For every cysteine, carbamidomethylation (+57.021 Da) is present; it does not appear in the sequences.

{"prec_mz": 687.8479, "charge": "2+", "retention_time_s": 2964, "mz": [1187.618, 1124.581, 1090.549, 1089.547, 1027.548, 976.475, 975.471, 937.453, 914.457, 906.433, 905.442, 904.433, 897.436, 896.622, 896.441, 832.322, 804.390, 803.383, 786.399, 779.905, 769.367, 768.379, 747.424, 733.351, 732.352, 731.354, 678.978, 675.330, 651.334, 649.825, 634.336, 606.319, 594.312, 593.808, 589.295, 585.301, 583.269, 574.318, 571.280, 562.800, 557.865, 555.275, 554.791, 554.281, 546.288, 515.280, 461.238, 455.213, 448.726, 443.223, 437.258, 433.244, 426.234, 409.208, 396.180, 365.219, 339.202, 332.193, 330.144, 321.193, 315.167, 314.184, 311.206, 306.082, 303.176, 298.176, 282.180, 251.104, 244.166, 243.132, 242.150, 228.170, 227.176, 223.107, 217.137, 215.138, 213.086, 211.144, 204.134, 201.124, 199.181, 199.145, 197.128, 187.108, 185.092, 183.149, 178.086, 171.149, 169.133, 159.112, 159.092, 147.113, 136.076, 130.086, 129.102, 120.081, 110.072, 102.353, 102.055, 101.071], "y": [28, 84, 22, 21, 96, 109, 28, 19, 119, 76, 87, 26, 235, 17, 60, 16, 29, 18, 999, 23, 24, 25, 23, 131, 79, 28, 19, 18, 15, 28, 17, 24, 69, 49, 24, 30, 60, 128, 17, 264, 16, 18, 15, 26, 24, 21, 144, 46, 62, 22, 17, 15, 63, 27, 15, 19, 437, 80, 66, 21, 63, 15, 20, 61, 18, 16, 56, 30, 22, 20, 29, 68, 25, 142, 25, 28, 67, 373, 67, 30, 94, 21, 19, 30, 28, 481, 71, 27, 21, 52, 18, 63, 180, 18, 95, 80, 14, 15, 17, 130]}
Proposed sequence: YSPLQPDIEQGK
Assignment confidence: firm, 99%
Other contenders: none
Modifications: none
Elemental formula: C61H95N15O21
Share of listed intensity explained: 72%
Source protein: Dysferlin (DYSF, O75923)
Species: Homo sapiens
Measured neutral mass: 1373.681 Da
Peak annotations: 101.071 [imm. Q], 102.055 [imm. E], 129.102 [y1-H2O], 130.086 [y1-NH3], 136.076 [imm. Y], 147.113 [y1], 183.149 [PL-CO internal], 185.092 [SP internal], 187.108 [y2-NH3], 204.134 [y2], 211.144 [PL internal], 213.086 [PD internal], 215.138 [IE-CO internal], 223.107 [a2], 242.150 [LQ internal], 243.132 [IE internal], 251.104 [b2], 298.176 [SPL internal], 314.184 [y3-H2O], 315.167 [y3-NH3], 330.144 [b3-H2O], 332.193 [y3], 339.202 [PLQ internal], 426.234 [SPLQ internal], 433.244 [a4], 443.223 [b4-H2O], 448.726 [y8-H2O^2+], 455.213 [PDIE internal], 461.238 [b4], 554.281 [y10-NH3^2+], 562.800 [y10^2+], 571.280 [b5-H2O], 574.318 [y5], 583.269 [PDIEQ internal], 589.295 [b5], 606.319 [y11^2+], 768.379 [y7-H2O], 769.367 [y7-NH3], 786.399 [y7], 896.441 [b8-H2O], 897.436 [b8-NH3], 914.457 [b8], 1027.548 [y9], 1124.581 [y10]

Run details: Species: Homo sapiens. Recorded for this sample: method: Q Exactive, LC-MS/MS. Ion dissociation was performed by HCD.